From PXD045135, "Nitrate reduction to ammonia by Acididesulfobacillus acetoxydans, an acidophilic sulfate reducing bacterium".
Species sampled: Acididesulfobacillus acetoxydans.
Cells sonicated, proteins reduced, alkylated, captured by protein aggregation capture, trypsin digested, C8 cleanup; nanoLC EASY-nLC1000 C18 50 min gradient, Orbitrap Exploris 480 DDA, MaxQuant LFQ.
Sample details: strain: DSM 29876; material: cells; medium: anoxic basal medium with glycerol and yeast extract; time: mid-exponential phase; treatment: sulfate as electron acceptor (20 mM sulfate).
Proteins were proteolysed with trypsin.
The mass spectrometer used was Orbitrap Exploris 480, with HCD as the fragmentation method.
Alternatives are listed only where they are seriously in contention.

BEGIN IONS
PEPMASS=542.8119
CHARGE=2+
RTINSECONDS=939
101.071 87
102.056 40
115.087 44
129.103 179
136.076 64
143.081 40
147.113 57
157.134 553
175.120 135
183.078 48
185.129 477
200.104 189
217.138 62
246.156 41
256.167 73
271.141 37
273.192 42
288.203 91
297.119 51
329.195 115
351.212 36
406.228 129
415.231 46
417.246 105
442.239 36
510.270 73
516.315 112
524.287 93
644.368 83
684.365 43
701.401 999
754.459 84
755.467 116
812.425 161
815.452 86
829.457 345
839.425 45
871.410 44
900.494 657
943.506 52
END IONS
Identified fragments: y1 at 175.120, y2 at 288.203, y3 at 417.246, y4 at 516.315, y5 at 644.368, y6 at 701.401, y7 at 829.457, y7++ at 415.231, y8 at 900.494, b2 at 185.129, b3 at 256.167, y6-NH3 at 684.365, y7-NH3 at 812.425, y7-H2O++ at 406.228, y8-NH3++ at 442.239, a2 at 157.134, int(AQ) at 200.104, Imm-Q at 101.071, Imm-E at 102.056
Likeliest peptide: ALAQGQVELR (0.99)
Modifications: none
Monoisotopic mass: 1083.6037 Da
Mass error: +5.1 ppm
Share of listed intensity explained: 76%
Bond coverage: 8 of 9
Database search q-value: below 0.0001
Protein match: Proline--tRNA ligase (proS, A0A8S0WQD2)
Protein's organism: Acididesulfobacillus acetoxydans
Observed mass: 1083.609 Da
Residues whose order the peaks leave open: A1-L2